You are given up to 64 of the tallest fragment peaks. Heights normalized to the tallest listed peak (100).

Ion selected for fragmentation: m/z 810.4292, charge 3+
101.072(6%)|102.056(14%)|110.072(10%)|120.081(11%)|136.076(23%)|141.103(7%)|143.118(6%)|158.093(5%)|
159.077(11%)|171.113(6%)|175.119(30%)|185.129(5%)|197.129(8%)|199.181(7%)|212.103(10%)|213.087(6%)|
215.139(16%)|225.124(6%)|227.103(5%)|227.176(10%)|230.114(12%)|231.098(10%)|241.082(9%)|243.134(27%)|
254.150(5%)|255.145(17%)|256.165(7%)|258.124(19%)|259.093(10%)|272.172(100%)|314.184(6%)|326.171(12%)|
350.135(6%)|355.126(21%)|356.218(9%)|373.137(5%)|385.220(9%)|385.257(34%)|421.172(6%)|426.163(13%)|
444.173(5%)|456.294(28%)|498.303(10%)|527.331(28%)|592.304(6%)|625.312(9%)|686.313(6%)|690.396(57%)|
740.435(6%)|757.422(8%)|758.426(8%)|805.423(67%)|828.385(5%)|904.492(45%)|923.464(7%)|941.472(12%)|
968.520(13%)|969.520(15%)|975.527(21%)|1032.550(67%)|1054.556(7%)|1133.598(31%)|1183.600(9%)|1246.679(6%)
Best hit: EENAK[GG]AALLELTGAVDYAAIPR
Match probability: 99%
Molecular formula: C106H173N29O36; Theoretical neutral mass: 2428.2598 Da; Precursor mass error: +2.5 ppm; Share of listed intensity explained: 86%; Bond coverage: 19 of 21; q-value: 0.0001; Protein match: Paraneoplastic antigen Ma1 (PNMA1, Q8ND90); Location: 58-79; Protein's organism: Homo sapiens; Measured neutral mass: 2428.266 Da
Peak labels:
101.072(6%) (unassigned)|102.056(14%) (a1+)|110.072(10%) (unassigned)|120.081(11%) (unassigned)|136.076(23%) (imm(Y))|141.103(7%) (unassigned)|143.118(6%) (internal AV-CO)|158.093(5%) (y1-NH3+)|
159.077(11%) (internal TG)|171.113(6%) (internal AV)|175.119(30%) (y1+)|185.129(5%) (internal AL)|197.129(8%) (internal LT-H2O)|199.181(7%) (internal LL-CO)|212.103(10%) (internal TGA-H2O)|213.087(6%) (unassigned)|
215.139(16%) (internal LT)|225.124(6%) (internal LE-H2O)|227.103(5%) (unassigned)|227.176(10%) (internal LL)|230.114(12%) (internal TGA)|231.098(10%) (a2+)|241.082(9%) (b2-H2O+)|243.134(27%) (internal LE)|
254.150(5%) (unassigned)|255.145(17%) (y2-NH3+)|256.165(7%) (internal AAL)|258.124(19%) (unassigned)|259.093(10%) (b2+)|272.172(100%) (y2+)|314.184(6%) (internal AK[GG])|326.171(12%) (unassigned)|
350.135(6%) (internal DYA)|355.126(21%) (b3-H2O+)|356.218(9%) (internal LLE)|373.137(5%) (b3+)|385.220(9%) (internal AK[GG]A)|385.257(34%) (y3+)|421.172(6%) (internal DYAA)|426.163(13%) (b4-H2O+)|
444.173(5%) (b4+)|456.294(28%) (y4+)|498.303(10%) (internal K[GG]AAL)|527.331(28%) (y5+)|592.304(6%) (b10++)|625.312(9%) (unassigned)|686.313(6%) (b5+)|690.396(57%) (y6+)|
740.435(6%) (unassigned)|757.422(8%) (unassigned)|758.426(8%) (unassigned)|805.423(67%) (y7+)|828.385(5%) (b7+)|904.492(45%) (y8+)|923.464(7%) (b8-H2O+)|941.472(12%) (b8+)|
968.520(13%) (unassigned)|969.520(15%) (unassigned)|975.527(21%) (y9+)|1032.550(67%) (y10+)|1054.556(7%) (b9+)|1133.598(31%) (y11+)|1183.600(9%) (b10+)|1246.679(6%) (y12+)

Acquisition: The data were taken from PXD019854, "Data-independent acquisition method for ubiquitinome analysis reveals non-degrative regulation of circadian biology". The sample comes from Homo sapiens. Sample conditions: strain: U2OS; material: cells; treatment: MG132 (proteasome inhibitor); dose: 10 µM; time: 4 h; medium: DMEM with 10% fetal bovine serum; extract: diGly (K-ε-GG) antibody enrichment; fraction: pool P1. The protease here was trypsin. Note that the data were acquired on Q Exactive with HCD fragmentation.